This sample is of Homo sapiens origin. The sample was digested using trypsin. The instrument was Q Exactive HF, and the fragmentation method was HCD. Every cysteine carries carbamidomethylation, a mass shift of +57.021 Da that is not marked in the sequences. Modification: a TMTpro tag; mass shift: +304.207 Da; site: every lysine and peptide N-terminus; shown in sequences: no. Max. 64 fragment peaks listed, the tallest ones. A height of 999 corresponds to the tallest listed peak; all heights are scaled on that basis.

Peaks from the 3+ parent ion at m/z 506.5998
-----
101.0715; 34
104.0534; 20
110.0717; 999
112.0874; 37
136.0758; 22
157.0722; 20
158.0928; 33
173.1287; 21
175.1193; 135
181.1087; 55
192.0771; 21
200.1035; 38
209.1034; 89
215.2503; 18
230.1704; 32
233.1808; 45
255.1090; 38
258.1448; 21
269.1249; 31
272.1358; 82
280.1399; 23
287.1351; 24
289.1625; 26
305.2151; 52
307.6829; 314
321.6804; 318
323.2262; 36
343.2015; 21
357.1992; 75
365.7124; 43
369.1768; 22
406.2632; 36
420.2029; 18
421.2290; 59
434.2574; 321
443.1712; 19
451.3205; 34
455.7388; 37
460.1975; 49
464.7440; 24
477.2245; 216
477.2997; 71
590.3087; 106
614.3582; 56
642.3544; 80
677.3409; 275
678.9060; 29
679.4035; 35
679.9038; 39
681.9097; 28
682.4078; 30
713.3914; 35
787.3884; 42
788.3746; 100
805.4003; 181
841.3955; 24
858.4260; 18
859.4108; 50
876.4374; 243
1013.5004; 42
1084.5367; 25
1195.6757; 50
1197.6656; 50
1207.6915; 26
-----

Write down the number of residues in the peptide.
Residues: 11.

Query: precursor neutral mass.
Subtract 1.00728 from the m/z and multiply the result by 3: 1516.778 Da.

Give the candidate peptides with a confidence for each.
{"EAHAQSIGMNR": "firm"}

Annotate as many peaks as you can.
y1+ (175.12); y2+ (289.16); y3+ (420.20); y4+ (477.22); y5+ (590.31); y6+ (677.34); y7+ (805.40); y8+ (876.44); y9+ (1013.50); y10+ (1084.54); b1+ (434.26); b3+ (642.35); b3++ (321.68); b4+ (713.39); b4++ (357.20); b5++ (421.23); b6++ (464.74); y1-NH3+ (158.09); y2-NH3+ (272.14); y4-NH3+ (460.20); y7-H2O+ (787.39); y7-NH3+ (788.37); y8-H2O+ (858.43); y8-NH3+ (859.41); b6-H2O++ (455.74); a1+ (406.26); a2+ (477.30); a3+ (614.36); internal AH-CO (181.11); internal AQ (200.10); internal AH (209.10); internal SIG (258.14); internal AQS-H2O (269.12); internal AHA (280.14); internal AQS (287.14); imm. Q (101.07); imm. M (104.05); imm. H (110.07); imm. R-NH3 (112.09); tag ion (305.22)

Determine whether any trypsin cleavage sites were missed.
Zero.

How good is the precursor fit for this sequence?
m/z calculated: 506.5986. Resulting error: +2.3 ppm.